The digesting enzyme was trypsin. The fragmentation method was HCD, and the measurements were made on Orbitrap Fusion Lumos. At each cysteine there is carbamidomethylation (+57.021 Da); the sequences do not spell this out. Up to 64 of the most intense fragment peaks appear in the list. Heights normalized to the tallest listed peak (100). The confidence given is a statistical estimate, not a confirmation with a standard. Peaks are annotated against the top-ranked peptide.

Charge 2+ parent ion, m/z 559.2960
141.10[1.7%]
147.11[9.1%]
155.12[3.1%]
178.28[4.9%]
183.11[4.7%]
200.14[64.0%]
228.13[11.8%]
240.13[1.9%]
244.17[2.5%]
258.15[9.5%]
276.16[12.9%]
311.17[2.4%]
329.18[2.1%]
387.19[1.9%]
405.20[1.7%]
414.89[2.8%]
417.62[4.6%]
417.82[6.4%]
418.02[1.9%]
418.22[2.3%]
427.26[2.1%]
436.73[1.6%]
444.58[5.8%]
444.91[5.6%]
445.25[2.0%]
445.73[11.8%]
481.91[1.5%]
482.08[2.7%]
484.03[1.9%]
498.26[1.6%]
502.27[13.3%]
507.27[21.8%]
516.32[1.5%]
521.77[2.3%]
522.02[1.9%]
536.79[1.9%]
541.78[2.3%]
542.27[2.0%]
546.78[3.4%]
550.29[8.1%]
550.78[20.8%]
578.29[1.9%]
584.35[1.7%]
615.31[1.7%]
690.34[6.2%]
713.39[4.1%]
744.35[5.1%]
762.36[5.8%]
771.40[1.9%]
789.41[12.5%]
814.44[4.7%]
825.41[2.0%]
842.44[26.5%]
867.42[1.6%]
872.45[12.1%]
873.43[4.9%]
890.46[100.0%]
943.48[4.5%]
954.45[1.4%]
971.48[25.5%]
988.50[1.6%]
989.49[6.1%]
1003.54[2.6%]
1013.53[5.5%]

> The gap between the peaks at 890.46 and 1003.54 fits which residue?
Taking the difference yields 113.08, in agreement with leucine or isoleucine (L/I), residue mass 113.08.

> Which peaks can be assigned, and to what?
147.11 is y1 +K; 276.16 is y2 +E; 405.20 is y3 +E; 690.34 is y5 +RE; 789.41 is y6 +V; 890.46 is y7 +T; 445.73 is y7++; 1003.54 is y8 +I; 502.27 is y8++; 228.13 is b2 +NI; 329.18 is b3 +T; 584.35 is b5 +VR; 713.39 is b6 +E; 842.44 is b7 +E; 971.48 is b8 +E; 258.15 is y2-H2O; 387.19 is y3-H2O; 771.40 is y6-H2O; 872.45 is y7-H2O; 873.43 is y7-NH3; 436.73 is y7-H2O++; 311.17 is b3-H2O; 825.41 is b7-NH3; 954.45 is b8-NH3; 200.14 is a2; 814.44 is a7; 943.48 is a8; 550.29 is prec-H2O++; 550.78 is prec-NH3++

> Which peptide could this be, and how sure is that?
{"NITVREEEK": "high"}

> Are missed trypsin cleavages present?
It contains 1, located after R5.